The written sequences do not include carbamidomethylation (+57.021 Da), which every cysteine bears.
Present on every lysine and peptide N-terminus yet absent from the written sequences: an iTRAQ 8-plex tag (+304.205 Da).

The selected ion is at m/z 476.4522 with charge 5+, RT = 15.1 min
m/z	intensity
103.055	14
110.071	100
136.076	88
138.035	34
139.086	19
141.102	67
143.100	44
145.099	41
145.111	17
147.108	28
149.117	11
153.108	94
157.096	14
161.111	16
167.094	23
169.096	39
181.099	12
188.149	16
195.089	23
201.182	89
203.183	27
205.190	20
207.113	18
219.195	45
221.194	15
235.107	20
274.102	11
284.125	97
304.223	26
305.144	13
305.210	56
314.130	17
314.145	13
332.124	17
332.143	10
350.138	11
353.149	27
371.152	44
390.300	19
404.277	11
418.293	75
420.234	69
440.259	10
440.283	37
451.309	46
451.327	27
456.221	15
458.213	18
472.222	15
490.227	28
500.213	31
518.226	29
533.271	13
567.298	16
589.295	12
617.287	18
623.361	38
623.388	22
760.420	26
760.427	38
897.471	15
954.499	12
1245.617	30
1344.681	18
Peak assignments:
| m/z | ion |
|---|---|
| 451.309 | y1 +K |
| 623.361 | y3 +GD |
| 760.427 | y4 +H |
| 897.471 | y5 +H |
| 954.499 | y6 +G |
| 1245.617 | y8 +YQ |
| 1344.681 | y9 +V |
| 418.293 | b1 +I |
| 533.271 | y7-NH3^2+ |
| 390.300 | a1 |
| 274.102 | int ADS |
| 332.143 | int GHH |
| 371.152 | int PADS |
| 617.287 | int PADSFV |
| 110.071 | H immonium |
| 136.076 | Y immonium |
| 305.210 | intact tag |
Peptide: IPADSFVVYQGHHGDK
Reliability: near certain
Close rivals: n/a
Calculated monoisotopic mass: 2377.2640 Da; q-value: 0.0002

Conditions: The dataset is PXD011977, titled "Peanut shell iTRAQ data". The sample under study is from Arachis hypogaea. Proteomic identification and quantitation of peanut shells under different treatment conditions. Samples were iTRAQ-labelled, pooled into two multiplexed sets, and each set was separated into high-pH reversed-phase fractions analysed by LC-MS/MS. Digestion: trypsin. MS instrument: TripleTOF 5600.